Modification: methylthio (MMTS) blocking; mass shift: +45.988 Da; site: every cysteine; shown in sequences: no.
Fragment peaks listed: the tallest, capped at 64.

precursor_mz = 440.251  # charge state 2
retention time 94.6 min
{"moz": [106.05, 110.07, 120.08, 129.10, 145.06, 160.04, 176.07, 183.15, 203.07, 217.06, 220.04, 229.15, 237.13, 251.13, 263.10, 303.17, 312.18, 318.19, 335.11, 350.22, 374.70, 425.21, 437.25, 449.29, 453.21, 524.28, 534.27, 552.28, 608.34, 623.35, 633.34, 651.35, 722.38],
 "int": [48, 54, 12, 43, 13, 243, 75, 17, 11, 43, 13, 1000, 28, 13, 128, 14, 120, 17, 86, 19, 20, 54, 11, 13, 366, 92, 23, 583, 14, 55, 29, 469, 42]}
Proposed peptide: DSLHVVPL (tentative, 50%); alternatively DSLHVVPI (tentative, 50%)
The I/L forms fit the peaks equally well.
Measured neutral mass: 878.487 Da
Ion assignments for the first candidate: imm. H at 110.07; b2 at 203.07; y2 at 229.15; internal HV at 237.13; internal LHV at 350.22; b7++ at 374.70; a4 at 425.21; internal SLHV at 437.25; internal LHVV at 449.29; b4 at 453.21; a5 at 524.28; b5-H2O at 534.27; b5 at 552.28; a6 at 623.35; b6-H2O at 633.34; b6 at 651.35

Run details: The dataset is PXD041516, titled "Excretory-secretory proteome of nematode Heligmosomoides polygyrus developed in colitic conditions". Source organism: Heligmosomoides polygyrus bakeri. Experimental condition: material: excretory-secretory products; time: L4 stage (6 days post infection). The peptides result from digestion with trypsin. These spectra were measured on LTQ Orbitrap Elite.